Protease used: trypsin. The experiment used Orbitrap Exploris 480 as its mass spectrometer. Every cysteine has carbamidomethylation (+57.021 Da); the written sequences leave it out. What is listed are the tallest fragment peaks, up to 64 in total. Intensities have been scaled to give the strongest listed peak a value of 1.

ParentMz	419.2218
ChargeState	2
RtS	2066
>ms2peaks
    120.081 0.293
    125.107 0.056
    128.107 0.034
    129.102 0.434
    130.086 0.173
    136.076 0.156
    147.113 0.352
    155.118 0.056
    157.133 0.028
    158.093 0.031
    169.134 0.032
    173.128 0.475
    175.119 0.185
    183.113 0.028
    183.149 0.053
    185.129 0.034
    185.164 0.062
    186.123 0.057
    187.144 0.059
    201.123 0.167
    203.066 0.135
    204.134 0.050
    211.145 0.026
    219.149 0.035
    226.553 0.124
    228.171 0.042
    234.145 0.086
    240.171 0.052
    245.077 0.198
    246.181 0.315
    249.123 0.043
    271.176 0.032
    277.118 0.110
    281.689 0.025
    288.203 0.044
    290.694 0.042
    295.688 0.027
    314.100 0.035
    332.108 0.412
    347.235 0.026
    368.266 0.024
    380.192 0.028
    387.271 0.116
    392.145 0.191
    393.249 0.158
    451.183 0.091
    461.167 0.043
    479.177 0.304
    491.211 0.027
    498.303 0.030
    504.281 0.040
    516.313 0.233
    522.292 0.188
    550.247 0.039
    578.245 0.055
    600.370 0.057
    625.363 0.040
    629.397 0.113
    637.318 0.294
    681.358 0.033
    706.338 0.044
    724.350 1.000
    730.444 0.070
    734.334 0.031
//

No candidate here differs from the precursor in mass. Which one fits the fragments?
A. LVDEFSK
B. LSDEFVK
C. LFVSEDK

Select B (LSDEFVK).

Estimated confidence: almost certain
Identified fragments: 120.081 is Imm-F; 129.102 is y1-18; 130.086 is y1-17; 147.113 is y1; 173.128 is a2; 183.113 is b2-18; 201.123 is b2; 203.066 is int(SD); 228.171 is y2-18; 245.077 is int(DE); 246.181 is y2; 249.123 is int(EF-28); 277.118 is int(EF); 314.100 is int(SDE-18); 332.108 is int(SDE); 392.145 is int(DEF); 393.249 is y3; 479.177 is int(SDEF); 491.211 is int(DEFV); 504.281 is y4-18; 522.292 is y4; 637.318 is y5; 706.338 is y6-18; 724.350 is y6
Looks chimeric with: KGKPLTLEVLR/3 at m/z 418.60, with 175.119 is y1; 186.123 is b2; 288.203 is y2; 387.271 is y3; 516.313 is y4; 629.397 is y5; 730.444 is y6